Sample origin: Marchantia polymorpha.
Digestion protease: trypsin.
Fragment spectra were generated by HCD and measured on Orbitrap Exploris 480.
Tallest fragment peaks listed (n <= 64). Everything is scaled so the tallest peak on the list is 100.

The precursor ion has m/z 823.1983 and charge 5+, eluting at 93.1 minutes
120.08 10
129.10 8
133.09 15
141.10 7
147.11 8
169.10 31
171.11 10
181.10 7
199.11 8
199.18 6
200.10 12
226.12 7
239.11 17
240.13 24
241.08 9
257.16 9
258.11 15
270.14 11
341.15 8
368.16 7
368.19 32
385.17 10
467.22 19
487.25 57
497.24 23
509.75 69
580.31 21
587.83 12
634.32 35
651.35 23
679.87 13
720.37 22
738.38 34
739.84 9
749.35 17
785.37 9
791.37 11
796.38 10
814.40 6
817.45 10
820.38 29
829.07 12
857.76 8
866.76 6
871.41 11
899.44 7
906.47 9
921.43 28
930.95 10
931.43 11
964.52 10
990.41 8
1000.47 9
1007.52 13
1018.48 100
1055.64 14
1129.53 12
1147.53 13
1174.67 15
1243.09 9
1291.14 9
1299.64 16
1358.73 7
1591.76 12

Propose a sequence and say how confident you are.
HTEVIASPATPAEQHDEKDTVDILPAAQEPTADFPQDK, probability 99%

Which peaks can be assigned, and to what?
imm. F 120.08
y1-H2O 129.10
internal-PA-CO 141.10
y1 147.11
internal-PA 169.10
internal-TP-CO 171.11
internal-TP-H2O 181.10
internal-TP 199.11
internal-AQ 200.10
internal-PQ 226.12
b2 239.11
internal-PAA 240.13
internal-EQ 258.11
internal-PAT 270.14
internal-PQD 341.15
b3 368.16
internal-PAAQ 368.19
internal-PTAD 385.17
b4 467.22
y4 487.25
internal-PAAQE 497.24
y9²⁺ 509.75
b5 580.31
y5 634.32
b6 651.35
b7-H2O 720.37
b7 738.38
y6 749.35
b22³⁺ 791.37
y15²⁺ 814.40
y7 820.38
b23³⁺ 829.07
b24³⁺ 866.76
b9 906.47
y8 921.43
y9-H2O 1000.47
b10 1007.52
y9 1018.48
y10-H2O 1129.53
y10 1147.53
b23²⁺ 1243.09
b24²⁺ 1299.64

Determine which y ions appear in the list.
y1, y4, y5, y6, y7, y8, y9, y10 and y15.

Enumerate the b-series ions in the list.
b2, b3, b4, b5, b6, b7, b9, b10, b22, b23 and b24.